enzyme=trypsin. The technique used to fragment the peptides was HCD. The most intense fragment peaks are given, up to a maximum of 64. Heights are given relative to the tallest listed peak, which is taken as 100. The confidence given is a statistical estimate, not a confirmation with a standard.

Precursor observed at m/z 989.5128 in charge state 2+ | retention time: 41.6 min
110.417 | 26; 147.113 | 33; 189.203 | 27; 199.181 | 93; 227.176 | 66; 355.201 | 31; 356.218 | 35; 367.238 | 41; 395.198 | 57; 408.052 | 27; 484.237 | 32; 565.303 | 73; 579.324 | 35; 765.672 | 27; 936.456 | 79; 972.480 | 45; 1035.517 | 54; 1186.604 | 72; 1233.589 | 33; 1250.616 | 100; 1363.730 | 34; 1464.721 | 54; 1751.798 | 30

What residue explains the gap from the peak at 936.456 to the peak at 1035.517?
They sit 99.061 apart, and that matches valine (V) (residue mass 99.068).

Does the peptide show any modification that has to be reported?
Yes. Modification entry: oxidation on M16.

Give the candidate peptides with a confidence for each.
ILESATLNTVQQDGIM(+15.99)TK - 0.99

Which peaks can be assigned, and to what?
y_1	147.113
a_2	199.181
b_2	227.176
b_3	356.218
y_3	395.198
y_5	565.303
y_8	936.456
y_9	1035.517
y_11-CH4SO	1186.604
y_11-NH3	1233.589
y_11	1250.616

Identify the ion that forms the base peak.
m/z 1250.616 is assigned as y_11, that is, the last 11 residues (NTVQQDGIMTK), charge 1+.